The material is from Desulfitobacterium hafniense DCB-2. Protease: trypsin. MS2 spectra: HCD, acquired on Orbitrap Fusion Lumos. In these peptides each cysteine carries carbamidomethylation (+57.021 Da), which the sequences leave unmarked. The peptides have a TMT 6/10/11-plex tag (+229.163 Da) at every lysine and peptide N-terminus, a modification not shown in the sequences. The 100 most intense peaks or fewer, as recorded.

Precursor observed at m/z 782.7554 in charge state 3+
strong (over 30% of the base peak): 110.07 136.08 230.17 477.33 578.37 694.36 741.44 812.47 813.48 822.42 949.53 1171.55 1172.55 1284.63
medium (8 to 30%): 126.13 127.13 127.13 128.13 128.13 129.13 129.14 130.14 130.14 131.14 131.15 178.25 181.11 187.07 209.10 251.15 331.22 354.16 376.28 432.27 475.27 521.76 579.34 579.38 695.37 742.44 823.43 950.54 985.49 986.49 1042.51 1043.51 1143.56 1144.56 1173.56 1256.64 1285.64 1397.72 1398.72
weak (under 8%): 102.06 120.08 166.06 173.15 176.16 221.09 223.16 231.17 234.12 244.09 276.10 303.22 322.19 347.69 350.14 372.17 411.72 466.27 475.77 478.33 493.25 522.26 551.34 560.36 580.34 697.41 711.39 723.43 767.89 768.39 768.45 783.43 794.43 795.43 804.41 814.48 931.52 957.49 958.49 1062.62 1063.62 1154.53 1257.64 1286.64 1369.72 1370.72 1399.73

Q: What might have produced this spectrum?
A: TTFDQYGELLHAYTTK
Confidence in the match: high, 99%

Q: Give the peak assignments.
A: b(8) 1171.55, y(5) 812.47, b(5) 822.42, y(4) 741.44, immonium H 110.07, b(4) 694.36, b(8) isotope 1172.55, y(3) 578.37, b(9) 1284.63, tag ion 230.17, immonium Y 136.08, y(2) 477.33, y(6) 949.53, y(5) isotope 813.48, int(HA) 209.10, b(9) isotope 1285.64, b(7) 1042.51, reporter 129.13, reporter 131.14, reporter 128.13, b(6) 985.49, y(1) 376.28, a(8) 1143.56, b(5) isotope 823.43, reporter 130.14, y(4) isotope 742.44, reporter 127.13, reporter 131.15, reporter 130.14, b(10) 1397.72, reporter 129.14, reporter 128.13, b(4) isotope 695.37, reporter 126.13, b(3) 579.34, b(10) isotope 1398.72, b(7) isotope 1043.51, reporter 127.13, b(2) 432.27, int(HA-CO) 181.11, y(6) isotope 950.54, a(8) isotope 1144.56, b(6) isotope 986.49, b(8) 2nd isotope 1173.56, b(1) 331.22, y(3) isotope 579.38, int(GE) 187.07, y(6)++ 475.27, a(9) 1256.64, int(LH) 251.15, a(6) 957.49, a(5) 794.43, int(YGE) 350.14, int(LHA) 322.19, y(7) 1062.62, int(LH-CO) 223.16, y(7) isotope 1063.62, y(2) isotope 478.33, int(YG) 221.09, a(1) 303.22, y(4)-H2O 723.43, b(9) 2nd isotope 1286.64, a(9) isotope 1257.64, a(3) 551.34, y(6)++ isotope 475.77, b(10) 2nd isotope 1399.73, b(8)-NH3 1154.53, immonium E 102.06, int(HAY) 372.17, int(DQ) 244.09, y(6)-H2O 931.52, immonium F 120.08, y(6)-H2O++ 466.27, b(5)-H2O 804.41, b(3) isotope 580.34, a(6) isotope 958.49, a(10) isotope 1370.72, b(11)++ 767.89, b(11)++ isotope 768.39, y(5) 2nd isotope 814.48, a(10) 1369.72, tag ion isotope 231.17, a(5) isotope 795.43, y(3)-H2O 560.36

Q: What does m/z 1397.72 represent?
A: That peak, m/z 1397.72, is b(10): the first 10 residues (TTFDQYGELL), charge 1+.

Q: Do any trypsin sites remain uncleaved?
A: None present.